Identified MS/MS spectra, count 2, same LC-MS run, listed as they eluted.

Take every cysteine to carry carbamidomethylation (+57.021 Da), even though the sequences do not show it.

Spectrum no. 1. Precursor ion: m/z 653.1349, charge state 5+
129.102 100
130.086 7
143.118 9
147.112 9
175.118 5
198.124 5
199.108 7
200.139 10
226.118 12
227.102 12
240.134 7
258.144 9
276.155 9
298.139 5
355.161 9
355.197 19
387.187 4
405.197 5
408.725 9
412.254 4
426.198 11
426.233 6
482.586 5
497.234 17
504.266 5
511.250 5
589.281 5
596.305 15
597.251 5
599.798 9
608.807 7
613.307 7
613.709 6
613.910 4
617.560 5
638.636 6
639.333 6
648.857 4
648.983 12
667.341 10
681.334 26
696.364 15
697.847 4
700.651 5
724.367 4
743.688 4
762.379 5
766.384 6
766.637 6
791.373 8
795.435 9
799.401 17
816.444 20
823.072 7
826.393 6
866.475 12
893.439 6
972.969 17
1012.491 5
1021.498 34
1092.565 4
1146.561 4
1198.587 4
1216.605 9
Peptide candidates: {"AKPQEAAVAPEKPPASDETKAAEEPSKVEEK": 0.90}
PTMs: none
Calculated monoisotopic mass: 3260.6412 Da
Intensity explained: 80%
Source protein: Myristoylated alanine-rich C-kinase substrate (MARCKS, P29966)
Annotated peaks:
129.102  y1-H2O
1021.498  y19++
681.334  y19+++
816.444  y7
355.197  int. PEK
497.234  int. PQEAA
799.401  y22+++
972.969  y18++
696.364  b7
596.305  int. PQEAAV
648.983  y18+++
866.475  b9
227.102  int. PE
226.118  int. PQ
426.198  int. PQEA
200.139  b2
355.161  int. PQE
408.725  y7++
795.435  b8
276.155  y2
258.144  y2-H2O
599.798  y11-H2O++
147.112  y1
1216.605  y11
823.072  y23+++
613.307  y29^5
608.807  y11++
199.108  int. PE-CO
130.086  y1-NH3
426.233  int. APEK
504.266  y4
405.197  y3
1012.491  y19-H2O++
597.251  int. PPASDE
198.124  int. PQ-CO
482.586  y13+++
298.139  int. APE
412.254  int. PSKV
1092.565  b11
1198.587  y22++
387.187  y3-H2O

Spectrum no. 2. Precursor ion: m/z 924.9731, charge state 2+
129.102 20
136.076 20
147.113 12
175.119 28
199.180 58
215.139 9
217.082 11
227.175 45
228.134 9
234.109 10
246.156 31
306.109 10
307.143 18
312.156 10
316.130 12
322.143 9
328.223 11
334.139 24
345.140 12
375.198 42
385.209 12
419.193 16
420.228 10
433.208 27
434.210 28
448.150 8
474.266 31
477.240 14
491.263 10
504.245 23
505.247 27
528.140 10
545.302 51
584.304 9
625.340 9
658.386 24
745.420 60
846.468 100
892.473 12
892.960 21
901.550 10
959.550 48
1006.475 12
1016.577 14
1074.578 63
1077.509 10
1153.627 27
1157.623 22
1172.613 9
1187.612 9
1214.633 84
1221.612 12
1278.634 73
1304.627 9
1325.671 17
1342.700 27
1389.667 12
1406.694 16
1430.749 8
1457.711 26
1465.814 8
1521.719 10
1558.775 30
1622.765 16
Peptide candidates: {"ILTDQGM(ox)DLTSLAVEAR": 0.99}
PTMs: oxidation on M7
Calculated monoisotopic mass: 1847.9299 Da
Intensity explained: 64%
Source protein: Protein bassoon (BSN, Q9UPA5)
Annotated peaks:
846.468  y8
1214.633  y12-CH4SO
1278.634  y12
1074.578  y10
745.420  y7
199.180  a2
545.302  y5
959.550  y9
227.175  b2
375.198  y3
246.156  y2
474.266  y4
1558.775  y15-CH4SO
175.119  y1
1342.700  y13-CH4SO
1457.711  b14-NH3
658.386  y6
1406.694  y13
1622.765  y15
345.140  int. TDQ
1389.667  y13-NH3
1221.612  y11
217.082  int. TD
328.223  b3
1521.719  y14
1304.627  b12
215.139  int. LT
448.150  int. DQGM(ox)

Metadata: Species of origin: Homo sapiens. The sample: clinical group: histologically normal; time: adult; material: frontal cortex; extract: basic reversed-phase peptide fractionation; method: basic reversed-phase fractionation, LTQ Orbitrap Elite; fraction: 03. The method of fragmentation was HCD.